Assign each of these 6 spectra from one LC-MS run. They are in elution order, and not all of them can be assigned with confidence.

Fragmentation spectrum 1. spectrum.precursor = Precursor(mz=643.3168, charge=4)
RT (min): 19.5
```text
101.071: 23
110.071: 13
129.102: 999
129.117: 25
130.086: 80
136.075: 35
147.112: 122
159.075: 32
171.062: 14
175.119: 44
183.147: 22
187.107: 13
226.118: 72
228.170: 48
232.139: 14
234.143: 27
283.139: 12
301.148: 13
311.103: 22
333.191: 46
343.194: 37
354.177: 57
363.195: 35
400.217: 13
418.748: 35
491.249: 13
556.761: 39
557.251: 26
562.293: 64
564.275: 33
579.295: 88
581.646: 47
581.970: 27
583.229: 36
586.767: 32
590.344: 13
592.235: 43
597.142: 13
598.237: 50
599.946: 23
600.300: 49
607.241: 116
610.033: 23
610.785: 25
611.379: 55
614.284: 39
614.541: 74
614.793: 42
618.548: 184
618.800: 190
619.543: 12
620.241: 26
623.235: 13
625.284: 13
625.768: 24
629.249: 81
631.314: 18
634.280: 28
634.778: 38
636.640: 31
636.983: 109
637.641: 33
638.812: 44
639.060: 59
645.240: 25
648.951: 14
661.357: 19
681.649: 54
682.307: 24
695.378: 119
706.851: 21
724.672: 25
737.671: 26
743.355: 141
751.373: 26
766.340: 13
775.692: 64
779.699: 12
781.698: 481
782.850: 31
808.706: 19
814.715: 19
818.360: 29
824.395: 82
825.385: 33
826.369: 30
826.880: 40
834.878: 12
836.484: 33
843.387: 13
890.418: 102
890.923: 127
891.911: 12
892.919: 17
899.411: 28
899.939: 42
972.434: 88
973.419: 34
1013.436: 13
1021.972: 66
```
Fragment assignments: 129.102: y(1)-H2O, 130.086: y(1)-NH3, 136.075: immonium Y, 147.112: y(1), 228.170: b(2), 234.143: y(2), 301.148: int KDG, 343.194: b(3), 400.217: b(4), 556.761: y(9)²⁺, 564.275: y(5), 618.548: y(21)⁴⁺, 618.800: y(21)⁴⁺ isotope, 631.314: b(16)³⁺, 638.812: precursor-H2O⁴⁺, 639.060: precursor-NH3⁴⁺, 681.649: y(17)³⁺, 743.355: y(19)³⁺, 779.699: b(20)³⁺, 781.698: y(20)³⁺, 808.706: b(21)³⁺, 824.395: y(21)³⁺, 972.434: y(16)²⁺, 1021.972: y(17)²⁺
Best match: VKDGKVC(+57.02)VSAERENRYDC(+57.02)LGSK (confidence 0.99)
Mass error: +0.2 ppm | Backbone bonds with an ion: 11 of 21 | Source protein: Outer dense fiber protein 1 (ODF1, Q14990)

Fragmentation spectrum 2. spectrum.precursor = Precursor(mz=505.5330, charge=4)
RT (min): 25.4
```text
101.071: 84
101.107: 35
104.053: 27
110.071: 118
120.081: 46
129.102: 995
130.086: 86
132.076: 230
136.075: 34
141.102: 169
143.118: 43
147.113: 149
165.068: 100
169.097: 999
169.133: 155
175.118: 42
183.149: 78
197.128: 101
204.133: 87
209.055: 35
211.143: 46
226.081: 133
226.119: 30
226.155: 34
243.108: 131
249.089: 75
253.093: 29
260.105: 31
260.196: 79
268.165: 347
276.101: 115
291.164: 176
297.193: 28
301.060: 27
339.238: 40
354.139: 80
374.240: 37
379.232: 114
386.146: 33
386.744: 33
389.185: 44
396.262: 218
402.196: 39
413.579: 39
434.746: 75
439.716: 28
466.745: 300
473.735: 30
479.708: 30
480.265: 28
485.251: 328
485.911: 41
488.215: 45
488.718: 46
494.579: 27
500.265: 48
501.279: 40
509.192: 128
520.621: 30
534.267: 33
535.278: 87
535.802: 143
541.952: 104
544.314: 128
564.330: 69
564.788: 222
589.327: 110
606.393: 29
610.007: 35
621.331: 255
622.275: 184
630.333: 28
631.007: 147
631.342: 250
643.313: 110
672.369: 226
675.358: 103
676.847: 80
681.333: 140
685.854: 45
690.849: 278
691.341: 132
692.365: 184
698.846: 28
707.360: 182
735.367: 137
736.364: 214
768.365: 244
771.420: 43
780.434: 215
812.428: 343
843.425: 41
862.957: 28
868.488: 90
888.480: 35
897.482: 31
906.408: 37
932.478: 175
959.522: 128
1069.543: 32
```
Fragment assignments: 101.071: immonium Q, 101.107: a(1), 104.053: immonium M, 110.071: immonium H, 129.102: y(1)-H2O, 130.086: y(1)-NH3, 147.113: y(1), 204.133: y(2), 226.155: b(2), 268.165: int PAV, 291.164: y(3), 297.193: b(3), 339.238: int PLK, 354.139: int TDH, 379.232: b(4)-NH3, 396.262: b(4), 402.196: y(4)-NH3, 434.746: y(9)-CH4SO²⁺, 466.745: y(9)²⁺, 501.279: precursor-NH3⁴⁺, 535.278: y(10)²⁺, 535.802: b(10)-NH3²⁺, 541.952: y(15)³⁺, 544.314: b(10)²⁺, 589.327: y(6), 606.393: b(6), 631.007: y(18)³⁺, 631.342: y(18)³⁺ isotope, 643.313: y(12)²⁺, 672.369: y(7)-CH4SO, 675.358: y(13)-CH4SO²⁺, 698.846: y(13)-NH3²⁺, 707.360: y(13)²⁺, 736.364: y(7), 780.434: y(15)-CH4SO²⁺, 812.428: y(15)²⁺, 868.488: y(9)-CH4SO, 888.480: y(17)-H2O²⁺, 897.482: y(17)²⁺, 932.478: y(9), 1069.543: y(10)
Best match: KPAVPLKTDHPVM(+15.99)GIQSGK (confidence 0.99)
Mass error: +2.3 ppm | Backbone bonds with an ion: 13 of 18 | Source protein: Enkurin (ENKUR, Q8TC29)

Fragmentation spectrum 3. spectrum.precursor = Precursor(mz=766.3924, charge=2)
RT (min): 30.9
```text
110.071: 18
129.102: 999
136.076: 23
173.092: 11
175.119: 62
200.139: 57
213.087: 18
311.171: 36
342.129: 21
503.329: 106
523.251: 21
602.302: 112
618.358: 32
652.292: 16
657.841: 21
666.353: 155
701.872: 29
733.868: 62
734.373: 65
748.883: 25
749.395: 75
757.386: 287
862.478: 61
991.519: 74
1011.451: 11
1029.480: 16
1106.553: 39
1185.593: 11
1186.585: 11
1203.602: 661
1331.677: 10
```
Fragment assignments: 173.092: a(2), 175.119: y(1), 200.139: int AK, 213.087: int PD, 311.171: b(3)-H2O, 342.129: int PDE, 503.329: y(4), 523.251: b(5)-H2O, 602.302: y(10)²⁺, 618.358: y(5), 652.292: b(6)-H2O, 657.841: y(11)-NH3²⁺, 666.353: y(11)²⁺, 701.872: y(12)²⁺, 749.395: y(6), 757.386: precursor-H2O²⁺, 862.478: y(7), 991.519: y(8), 1011.451: b(9)-H2O, 1106.553: y(9), 1185.593: y(10)-H2O, 1186.585: y(10)-NH3, 1203.602: y(10)
Best match: EAKPDELMDSKLR (confidence 0.99)
Mass error: -0.6 ppm | Backbone bonds with an ion: 10 of 12 | Source protein: Vesicle-associated membrane protein-associated protein A (VAPA, Q9P0L0)

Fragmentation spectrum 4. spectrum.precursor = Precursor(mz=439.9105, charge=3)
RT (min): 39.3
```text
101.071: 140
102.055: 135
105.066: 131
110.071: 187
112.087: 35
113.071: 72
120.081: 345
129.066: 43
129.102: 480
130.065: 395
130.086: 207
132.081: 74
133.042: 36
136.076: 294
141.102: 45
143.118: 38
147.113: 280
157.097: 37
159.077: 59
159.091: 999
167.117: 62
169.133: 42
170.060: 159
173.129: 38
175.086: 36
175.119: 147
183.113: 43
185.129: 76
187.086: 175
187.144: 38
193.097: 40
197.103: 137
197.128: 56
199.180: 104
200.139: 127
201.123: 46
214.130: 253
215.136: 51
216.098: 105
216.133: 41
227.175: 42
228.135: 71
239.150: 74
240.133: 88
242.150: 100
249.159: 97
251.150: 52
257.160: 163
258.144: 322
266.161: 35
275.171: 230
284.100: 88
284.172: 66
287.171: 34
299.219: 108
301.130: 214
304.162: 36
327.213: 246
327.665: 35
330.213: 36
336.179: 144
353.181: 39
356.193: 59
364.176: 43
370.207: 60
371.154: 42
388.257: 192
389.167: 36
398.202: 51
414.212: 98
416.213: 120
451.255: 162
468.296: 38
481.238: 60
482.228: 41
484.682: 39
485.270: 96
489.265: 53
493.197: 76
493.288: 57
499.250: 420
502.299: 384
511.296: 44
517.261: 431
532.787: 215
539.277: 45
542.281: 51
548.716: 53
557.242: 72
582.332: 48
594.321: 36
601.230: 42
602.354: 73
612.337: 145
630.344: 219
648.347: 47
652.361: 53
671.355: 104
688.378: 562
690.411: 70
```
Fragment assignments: 101.071: immonium Q, 102.055: immonium E, 129.102: y(1)-H2O, 130.086: y(1)-NH3, 147.113: y(1), 159.091: immonium W, 216.133: b(2), 257.160: y(2)-H2O, 258.144: y(2)-NH3, 275.171: y(2), 287.171: b(3), 336.179: y(5)-NH3²⁺, 356.193: int NIQ, 388.257: y(3), 389.167: int SAET, 398.202: b(4)-H2O, 414.212: int LWN, 416.213: b(4), 485.270: y(4)-NH3, 489.265: a(5), 499.250: b(5)-H2O, 502.299: y(4), 517.261: b(5), 602.354: a(6), 612.337: b(6)-H2O, 630.344: b(6), 671.355: y(5)-NH3, 688.378: y(5)
Best match: KSAETLWNIQK (confidence 0.99)
Mass error: +0.6 ppm | Backbone bonds with an ion: 9 of 10 | Source protein: L-lactate dehydrogenase C chain (LDHC, P07864)

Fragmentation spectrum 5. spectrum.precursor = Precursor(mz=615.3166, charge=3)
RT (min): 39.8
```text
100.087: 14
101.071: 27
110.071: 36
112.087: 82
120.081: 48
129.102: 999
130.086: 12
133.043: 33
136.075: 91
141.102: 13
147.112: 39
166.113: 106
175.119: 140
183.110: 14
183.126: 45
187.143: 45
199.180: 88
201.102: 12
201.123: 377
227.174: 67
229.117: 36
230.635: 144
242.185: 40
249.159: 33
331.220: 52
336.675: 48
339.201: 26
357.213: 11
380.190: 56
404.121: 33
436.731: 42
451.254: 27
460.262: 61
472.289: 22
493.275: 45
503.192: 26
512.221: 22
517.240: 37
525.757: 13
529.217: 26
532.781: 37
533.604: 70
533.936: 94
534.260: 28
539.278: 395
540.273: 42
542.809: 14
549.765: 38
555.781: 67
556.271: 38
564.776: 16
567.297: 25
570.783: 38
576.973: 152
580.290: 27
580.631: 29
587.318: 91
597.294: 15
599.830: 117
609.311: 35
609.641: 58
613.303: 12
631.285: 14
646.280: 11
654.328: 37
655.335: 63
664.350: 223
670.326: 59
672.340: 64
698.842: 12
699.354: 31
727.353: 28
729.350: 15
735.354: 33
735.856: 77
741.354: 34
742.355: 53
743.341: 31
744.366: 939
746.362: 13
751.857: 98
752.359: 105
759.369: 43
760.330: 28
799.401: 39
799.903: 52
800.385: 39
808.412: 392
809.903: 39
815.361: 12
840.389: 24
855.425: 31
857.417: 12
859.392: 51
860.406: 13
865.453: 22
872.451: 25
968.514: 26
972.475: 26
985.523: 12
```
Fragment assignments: 112.087: immonium R-NH3, 133.043: immonium C(cam), 166.113: y(2)²⁺, 175.119: y(1), 199.180: int LL-CO, 201.123: a(2), 227.174: int LL, 229.117: b(2), 230.635: y(3)²⁺, 242.185: int LK, 331.220: y(2), 336.675: y(5)²⁺, 339.201: b(3)-H2O, 357.213: b(3), 380.190: y(6)²⁺, 404.121: int C(+57.02)EN, 436.731: y(7)²⁺, 460.262: y(3), 493.275: y(8)²⁺, 503.192: int C(+57.02)ENV, 517.240: b(4), 539.278: y(13)³⁺, 542.809: y(9)²⁺, 576.973: y(14)³⁺, 599.830: y(10)²⁺, 609.311: precursor-H2O³⁺, 609.641: precursor-NH3³⁺, 646.280: b(5), 654.328: y(5)-H2O, 664.350: y(11)²⁺, 672.340: y(5), 735.354: y(12)-H2O²⁺, 735.856: y(12)-NH3²⁺, 741.354: y(6)-H2O, 742.355: y(6)-NH3, 744.366: y(12)²⁺, 759.369: y(6), 760.330: b(6), 799.401: y(13)-H2O²⁺, 799.903: y(13)-NH3²⁺, 808.412: y(13)²⁺, 855.425: y(7)-NH3, 859.392: b(7), 872.451: y(7), 968.514: y(8)-NH3, 972.475: b(8)
Best match: DLKC(+57.02)ENVLLSPDERR (confidence 0.99)
Mass error: +1.2 ppm | Backbone bonds with an ion: 13 of 14 | Source protein: Testis-specific serine/threonine-protein kinase 6 (TSSK6, Q9BXA6)

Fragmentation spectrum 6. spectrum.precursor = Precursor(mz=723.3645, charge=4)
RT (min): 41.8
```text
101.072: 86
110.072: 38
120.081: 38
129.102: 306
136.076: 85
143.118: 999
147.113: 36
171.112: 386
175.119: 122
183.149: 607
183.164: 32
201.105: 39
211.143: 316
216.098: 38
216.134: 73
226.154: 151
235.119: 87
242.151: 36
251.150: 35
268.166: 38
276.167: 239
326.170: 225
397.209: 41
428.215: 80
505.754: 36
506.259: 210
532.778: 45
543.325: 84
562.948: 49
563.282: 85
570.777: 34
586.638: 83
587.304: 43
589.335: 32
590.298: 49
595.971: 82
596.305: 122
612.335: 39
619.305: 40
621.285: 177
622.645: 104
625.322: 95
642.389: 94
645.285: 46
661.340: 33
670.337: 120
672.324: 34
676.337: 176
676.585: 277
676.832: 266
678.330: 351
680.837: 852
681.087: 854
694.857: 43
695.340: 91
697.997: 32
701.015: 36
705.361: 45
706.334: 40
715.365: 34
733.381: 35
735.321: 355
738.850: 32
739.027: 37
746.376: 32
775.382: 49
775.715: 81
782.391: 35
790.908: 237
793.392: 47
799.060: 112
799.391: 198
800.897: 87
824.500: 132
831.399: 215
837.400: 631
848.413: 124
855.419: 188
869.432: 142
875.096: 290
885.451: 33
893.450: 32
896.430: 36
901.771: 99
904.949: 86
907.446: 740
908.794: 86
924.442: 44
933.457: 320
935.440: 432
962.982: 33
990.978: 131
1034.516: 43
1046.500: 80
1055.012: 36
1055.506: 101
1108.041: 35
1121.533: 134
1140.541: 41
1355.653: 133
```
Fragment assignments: 101.072: immonium Q, 110.072: immonium H, 143.118: a(2), 171.112: b(2), 175.119: y(1), 183.149: int PL-CO, 211.143: int PL, 216.134: int SK, 226.154: int PK, 235.119: int PH, 268.166: b(3), 276.167: y(2), 326.170: int PLN(+0.98), 397.209: int PLN(+0.98)A, 506.259: y(4), 532.778: b(11)-H2O²⁺, 590.298: b(12)²⁺, 612.335: int PLN(+0.98)ASK, 621.285: y(5), 622.645: y(17)³⁺, 678.330: y(12)²⁺, 680.837: y(25)⁴⁺, 681.087: y(25)⁴⁺ isotope, 695.340: b(14)-H2O²⁺, 733.381: y(13)-H2O²⁺, 735.321: y(6), 746.376: y(20)³⁺, 775.382: y(21)³⁺, 775.715: y(21)³⁺ isotope, 782.391: y(14)-NH3²⁺, 790.908: y(14)²⁺, 799.060: y(22)³⁺, 799.391: y(22)³⁺ isotope, 837.400: y(23)³⁺, 848.413: y(7), 875.096: y(24)³⁺, 885.451: b(17)²⁺, 896.430: y(16)-NH3²⁺, 904.949: y(16)²⁺, 907.446: y(25)³⁺, 924.442: y(17)-H2O²⁺, 933.457: y(17)²⁺, 935.440: y(8), 990.978: y(18)²⁺, 1034.516: y(9), 1046.500: y(19)-NH3²⁺, 1055.012: y(19)²⁺, 1121.533: y(10), 1355.653: y(12)
Best match: AVPLN(+0.98)ASKQDGPMPKPHSVSLNDTETR (confidence 0.50); AVPLNASKQ(+0.98)DGPMPKPHSVSLNDTETR (confidence 0.45)
Source protein: Vesicle-associated membrane protein-associated protein A (VAPA, Q9P0L0)

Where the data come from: The origin of the sample is Homo sapiens. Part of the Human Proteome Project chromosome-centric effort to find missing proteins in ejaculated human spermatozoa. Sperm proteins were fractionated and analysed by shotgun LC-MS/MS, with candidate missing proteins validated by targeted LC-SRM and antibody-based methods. Ejaculated human spermatozoa proteins fractionated and trypsin-digested; shotgun LC-MS/MS on Q Exactive instruments, with targeted LC-SRM and immunohistochemistry validation. The sample: material: ejaculated spermatozoa. The sample was digested using trypsin. The method of fragmentation was HCD.